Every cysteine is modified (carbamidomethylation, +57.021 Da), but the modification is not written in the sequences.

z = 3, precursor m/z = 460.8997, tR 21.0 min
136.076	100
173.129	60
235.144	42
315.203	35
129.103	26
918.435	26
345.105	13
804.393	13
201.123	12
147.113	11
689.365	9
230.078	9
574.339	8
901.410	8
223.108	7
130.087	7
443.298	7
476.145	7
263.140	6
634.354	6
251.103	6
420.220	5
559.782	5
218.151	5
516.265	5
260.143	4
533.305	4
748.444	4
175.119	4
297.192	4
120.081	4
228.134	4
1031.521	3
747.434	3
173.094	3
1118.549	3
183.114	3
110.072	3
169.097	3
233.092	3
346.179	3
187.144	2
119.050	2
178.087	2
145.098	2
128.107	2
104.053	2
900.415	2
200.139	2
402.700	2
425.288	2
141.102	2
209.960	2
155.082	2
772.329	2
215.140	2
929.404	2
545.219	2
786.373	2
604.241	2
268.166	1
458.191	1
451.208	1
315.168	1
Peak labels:
imm M	104.05
y(1)-H2O	129.10
y(1)-NH3	130.09
imm Y	136.08
int. PA-CO	141.10
y(1)	147.11
int. PA	169.10
y(2)-H2O	200.14
y(2)-NH3	201.12
y(2)	218.15
int. YS-CO	223.11
int. LN	228.13
int. ND	230.08
int. YS-H2O	233.09
a(2)	235.14
int. YS	251.10
int. MK	260.14
b(2)	263.14
y(3)-H2O	297.19
int. SLN	315.17
y(3)	315.20
int. NDD	345.11
y(7)²⁺	402.70
y(4)-H2O	425.29
y(4)	443.30
y(8)-NH3²⁺	451.21
int. LNDD	458.19
int. NDDM	476.15
y(9)²⁺	516.27
y(10)²⁺	559.78
y(5)	574.34
y(6)	689.37
y(7)	804.39
y(8)-NH3	901.41
y(8)	918.44
y(9)	1031.52
y(10)	1118.55
Hits: {"VYSLNDDMKPAK": "99%"}
Formula: C60H97N15O20S | Calculated monoisotopic mass: 1379.6755 Da | Precursor error: +1.3 ppm | Intensity explained: 76% | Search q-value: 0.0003 | Observed mass: 1379.677 Da | Order taken from the database: V1-Y2

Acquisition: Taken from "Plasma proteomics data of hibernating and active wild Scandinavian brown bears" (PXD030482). The analysed material came from Ursus arctos arctos. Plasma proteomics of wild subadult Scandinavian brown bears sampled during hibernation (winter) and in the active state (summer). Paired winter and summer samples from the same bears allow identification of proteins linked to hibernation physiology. Sample details: material: blood plasma (EDTA); extract: 50K MWCO filter permeate. For digestion, trypsin was used. MS/MS on Q Exactive HF, fragmentation by HCD.